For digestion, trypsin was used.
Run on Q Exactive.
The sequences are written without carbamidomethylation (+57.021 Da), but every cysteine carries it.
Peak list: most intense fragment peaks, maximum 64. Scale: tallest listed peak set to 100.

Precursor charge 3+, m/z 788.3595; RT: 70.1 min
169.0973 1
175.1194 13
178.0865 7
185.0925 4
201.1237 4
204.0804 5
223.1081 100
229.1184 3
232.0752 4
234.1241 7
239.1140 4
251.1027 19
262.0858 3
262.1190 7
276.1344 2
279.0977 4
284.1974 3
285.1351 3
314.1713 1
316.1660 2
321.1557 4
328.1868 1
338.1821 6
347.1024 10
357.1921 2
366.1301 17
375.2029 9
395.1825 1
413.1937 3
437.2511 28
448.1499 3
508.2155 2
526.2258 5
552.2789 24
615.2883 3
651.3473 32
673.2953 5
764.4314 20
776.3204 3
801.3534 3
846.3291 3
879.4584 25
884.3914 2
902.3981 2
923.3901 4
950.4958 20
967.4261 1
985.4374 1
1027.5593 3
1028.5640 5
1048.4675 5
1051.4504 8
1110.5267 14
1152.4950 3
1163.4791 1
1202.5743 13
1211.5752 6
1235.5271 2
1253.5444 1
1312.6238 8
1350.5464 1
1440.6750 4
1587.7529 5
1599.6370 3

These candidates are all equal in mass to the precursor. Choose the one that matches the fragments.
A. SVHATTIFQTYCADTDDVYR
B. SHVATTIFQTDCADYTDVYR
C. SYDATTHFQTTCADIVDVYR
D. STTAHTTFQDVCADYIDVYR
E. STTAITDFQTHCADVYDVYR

Answer: C
Matched b and y ions by option: 4 for A, 4 for B, 22 for C, 4 for D and 4 for E.

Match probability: 0.99
Ion assignments:
175.1194 y1
201.1237 int. DI-CO
204.0804 int. CA-CO
223.1081 a2
229.1184 int. DI
232.0752 int. CA
239.1140 int. TH
251.1027 b2
262.0858 int. TC
276.1344 int. FQ
279.0977 int. YD
285.1351 int. HF
314.1713 int. VDV
321.1557 y2-NH3
328.1868 int. DIV
338.1821 y2
347.1024 int. CAD
366.1301 b3
413.1937 int. HFQ
437.2511 y3
448.1499 int. TCAD
526.2258 b9++
552.2789 y4
651.3473 y5
764.4314 y6
776.3204 b7
879.4584 y7
923.3901 b8
950.4958 y8
1048.4675 y18-NH3++
1051.4504 b9
1110.5267 y9
1152.4950 b10
1211.5752 y10
1235.5271 b11-H2O
1253.5444 b11
1312.6238 y11
1440.6750 y12
1587.7529 y13
1599.6370 b14